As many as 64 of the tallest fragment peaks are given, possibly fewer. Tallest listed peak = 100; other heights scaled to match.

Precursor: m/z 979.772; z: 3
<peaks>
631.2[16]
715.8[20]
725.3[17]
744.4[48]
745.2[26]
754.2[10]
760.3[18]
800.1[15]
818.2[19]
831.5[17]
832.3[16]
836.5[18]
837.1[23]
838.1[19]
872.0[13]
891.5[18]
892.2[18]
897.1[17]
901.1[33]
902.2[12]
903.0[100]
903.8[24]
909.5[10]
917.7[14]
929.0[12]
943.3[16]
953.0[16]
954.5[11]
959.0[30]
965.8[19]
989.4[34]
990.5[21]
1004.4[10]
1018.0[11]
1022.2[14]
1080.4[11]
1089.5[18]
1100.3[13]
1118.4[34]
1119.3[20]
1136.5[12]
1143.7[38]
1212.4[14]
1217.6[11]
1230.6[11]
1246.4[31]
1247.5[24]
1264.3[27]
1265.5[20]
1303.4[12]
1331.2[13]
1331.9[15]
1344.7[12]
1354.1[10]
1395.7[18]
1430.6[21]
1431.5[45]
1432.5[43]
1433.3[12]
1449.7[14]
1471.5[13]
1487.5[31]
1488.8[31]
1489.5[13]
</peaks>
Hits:
- ETPWHGQGQDQGQGPSQESAAEQGAVEK picked at isotope +1 - probable
Mods: none
Chemical formula: C121H182N38O48
Monoisotopic mass: 2935.2969 Da
Explained intensity: 56%
Bond coverage: 16 of 27
Residues the ladder does not order: E1-T2, P3-W4, G6-G8, Q9-D10, G12-Q13, P15-S16, G24-V26, E27-K28
Assigned peaks:
<peaks>
631.2[16] y6
715.8[20] y14++
725.3[17] b13++
744.4[48] y15++
745.2[26] ?
754.2[10] ?
760.3[18] y7
800.1[15] ?
818.2[19] b7-H2O
831.5[17] ?
832.3[16] ?
836.5[18] ?
837.1[23] ?
838.1[19] ?
872.0[13] ?
891.5[18] ?
892.2[18] ?
897.1[17] ?
901.1[33] y18++
902.2[12] ?
903.0[100] y26+++
903.8[24] ?
909.5[10] ?
917.7[14] ?
929.0[12] ?
943.3[16] ?
953.0[16] ?
954.5[11] ?
959.0[30] ?
965.8[19] ?
989.4[34] y10
990.5[21] y10 13C
1004.4[10] ?
1018.0[11] b19++
1022.2[14] y20++
1080.4[11] ?
1089.5[18] ?
1100.3[13] ?
1118.4[34] y11
1119.3[20] y11 13C
1136.5[12] b10
1143.7[38] y23++
1212.4[14] y24++
1217.6[11] b23++
1230.6[11] ?
1246.4[31] y12
1247.5[24] y12 13C
1264.3[27] b11
1265.5[20] ?
1303.4[12] b12-H2O
1331.2[13] b26++
1331.9[15] ?
1344.7[12] ?
1354.1[10] ?
1395.7[18] ?
1430.6[21] y14
1431.5[45] b13-H2O
1432.5[43] b13-H2O 13C
1433.3[12] ?
1449.7[14] b13
1471.5[13] ?
1487.5[31] y15
1488.8[31] ?
1489.5[13] ?
</peaks>

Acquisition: Peptides were produced with trypsin as the protease. Fragmentation was carried out by CID. Fragments were measured at unit resolution, so match them within 0.5 m/z.